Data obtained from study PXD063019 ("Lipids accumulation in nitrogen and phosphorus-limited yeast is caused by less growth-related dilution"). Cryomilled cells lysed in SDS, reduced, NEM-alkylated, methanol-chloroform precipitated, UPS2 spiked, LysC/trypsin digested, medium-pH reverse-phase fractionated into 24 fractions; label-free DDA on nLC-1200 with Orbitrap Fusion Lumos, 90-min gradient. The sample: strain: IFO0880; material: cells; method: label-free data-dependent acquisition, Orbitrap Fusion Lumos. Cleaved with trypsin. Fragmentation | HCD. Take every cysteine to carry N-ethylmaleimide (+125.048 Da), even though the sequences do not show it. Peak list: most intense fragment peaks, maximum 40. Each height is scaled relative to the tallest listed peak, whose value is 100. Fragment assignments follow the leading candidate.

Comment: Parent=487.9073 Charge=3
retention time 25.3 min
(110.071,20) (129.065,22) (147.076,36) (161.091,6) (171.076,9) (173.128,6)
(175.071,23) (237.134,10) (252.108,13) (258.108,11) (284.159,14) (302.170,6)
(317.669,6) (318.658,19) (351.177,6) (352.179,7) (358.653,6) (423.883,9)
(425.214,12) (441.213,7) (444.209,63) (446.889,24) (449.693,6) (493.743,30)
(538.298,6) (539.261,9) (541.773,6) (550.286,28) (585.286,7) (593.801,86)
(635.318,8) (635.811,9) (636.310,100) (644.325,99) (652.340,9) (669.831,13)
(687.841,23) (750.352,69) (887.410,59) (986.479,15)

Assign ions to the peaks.
425.214 = y3 +YSR | 539.261 = y4 +N | 636.310 = y5 +P | 318.658 = y5^2+ | 750.352 = y6 +N | 887.410 = y7 +H | 444.209 = y7^2+ | 986.479 = y8 +V | 493.743 = y8^2+ | 550.286 = y9^2+ +L | 593.801 = y10^2+ +S | 644.325 = y11^2+ +T | 687.841 = y12^2+ +S | 175.071 = b2 +SS | 541.773 = y9-17^2+ | 585.286 = y10-17^2+ | 635.318 = y11-18^2+ | 635.811 = y11-17^2+ | 258.108 = b3-18 | 147.076 = a2 | 237.134 = int. VH | 252.108 = int. HN | 284.159 = int. TSL-18 | 302.170 = int. TSL | 351.177 = int. VHN | 110.071 = immonium H

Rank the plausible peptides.
SSTSLVHNPNYSR
Probability correct: 99%